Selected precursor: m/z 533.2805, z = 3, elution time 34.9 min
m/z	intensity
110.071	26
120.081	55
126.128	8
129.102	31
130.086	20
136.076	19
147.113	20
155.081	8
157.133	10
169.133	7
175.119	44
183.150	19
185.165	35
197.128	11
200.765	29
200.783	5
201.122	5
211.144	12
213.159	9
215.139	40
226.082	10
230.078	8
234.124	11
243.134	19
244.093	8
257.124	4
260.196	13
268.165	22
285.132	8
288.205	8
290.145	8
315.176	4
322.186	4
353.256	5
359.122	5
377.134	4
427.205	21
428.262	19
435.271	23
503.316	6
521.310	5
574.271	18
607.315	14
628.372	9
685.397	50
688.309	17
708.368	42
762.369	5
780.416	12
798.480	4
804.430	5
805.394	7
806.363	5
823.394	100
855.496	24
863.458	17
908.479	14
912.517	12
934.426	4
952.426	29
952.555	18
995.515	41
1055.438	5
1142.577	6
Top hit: VLENFSGANYDKLK
Confidence in the match: 99%
Monoisotopic mass: 1596.8148 Da | Mass error: +3.1 ppm | Backbone bonds with an ion: 8 of 13 | Protein: Thioredoxin (409451, A0A7M7GAL3) | Position in protein: 85-98 | Organism: Apis mellifera
Marked peaks:
y1+	147.113
y2+	260.196
y4+	503.316
y6+	780.416
y8+	908.479
y9+	995.515
y10+	1142.577
b2+	213.159
y1-H2O+	129.102
y1-NH3+	130.086
a2+	185.165
immonium F	120.081
immonium Y	136.076

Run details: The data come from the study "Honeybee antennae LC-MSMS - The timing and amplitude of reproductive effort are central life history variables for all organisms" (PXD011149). Sample origin: Apis mellifera. Digestion enzyme: trypsin. Instrument of acquisition: Q Exactive.